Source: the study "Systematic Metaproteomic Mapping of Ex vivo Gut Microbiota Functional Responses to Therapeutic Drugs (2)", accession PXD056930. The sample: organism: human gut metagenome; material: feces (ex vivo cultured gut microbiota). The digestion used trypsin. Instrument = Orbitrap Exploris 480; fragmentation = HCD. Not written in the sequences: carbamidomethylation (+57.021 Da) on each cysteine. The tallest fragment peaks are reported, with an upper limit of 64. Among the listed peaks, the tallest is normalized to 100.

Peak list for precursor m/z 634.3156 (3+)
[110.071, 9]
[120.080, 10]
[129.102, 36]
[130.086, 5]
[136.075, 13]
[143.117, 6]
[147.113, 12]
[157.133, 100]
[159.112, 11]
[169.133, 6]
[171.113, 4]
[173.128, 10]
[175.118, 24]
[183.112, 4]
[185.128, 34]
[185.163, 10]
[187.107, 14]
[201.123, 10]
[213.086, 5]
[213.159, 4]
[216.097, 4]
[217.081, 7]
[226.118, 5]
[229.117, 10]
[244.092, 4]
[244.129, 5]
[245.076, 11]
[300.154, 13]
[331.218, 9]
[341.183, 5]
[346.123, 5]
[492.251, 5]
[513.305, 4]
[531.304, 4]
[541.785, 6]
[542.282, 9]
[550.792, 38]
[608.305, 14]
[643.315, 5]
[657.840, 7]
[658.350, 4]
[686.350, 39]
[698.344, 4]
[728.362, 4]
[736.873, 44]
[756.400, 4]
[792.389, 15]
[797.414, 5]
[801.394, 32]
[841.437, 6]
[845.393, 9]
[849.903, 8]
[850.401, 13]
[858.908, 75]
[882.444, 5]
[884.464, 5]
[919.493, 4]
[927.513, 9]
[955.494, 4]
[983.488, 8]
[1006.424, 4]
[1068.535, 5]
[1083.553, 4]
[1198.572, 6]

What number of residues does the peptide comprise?
17 residues in total.

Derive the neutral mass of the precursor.
1899.925 Da. Working: subtract the proton mass 1.00728 from the m/z, then multiply by 3.

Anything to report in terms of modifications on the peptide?
No modifications to list.

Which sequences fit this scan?
ALDETGVDQAQIEAERR
Confidence: very strong, 99%

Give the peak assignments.
a2 157.133
y1 175.118
b2 185.128
internal-LD-CO 201.123
internal-DQ-CO 216.097
internal-DE-CO 217.081
internal-LD 229.117
internal-DQ 244.092
internal-DE 245.076
b3 300.154
y2 331.218
internal-DET 346.123
y9-H2O(2+) 541.785
y9-NH3(2+) 542.282
y9(2+) 550.792
y10(2+) 608.305
y5-NH3 643.315
y11(2+) 657.840
y12(2+) 686.350
y13-NH3(2+) 728.362
y13(2+) 736.873
y6-NH3 756.400
y14-H2O(2+) 792.389
y14(2+) 801.394
y15-H2O(2+) 849.903
y15-NH3(2+) 850.401
y15(2+) 858.908
y8-NH3 955.494
y9-NH3 1083.553
y10-NH3 1198.572

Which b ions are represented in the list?
b2 and b3.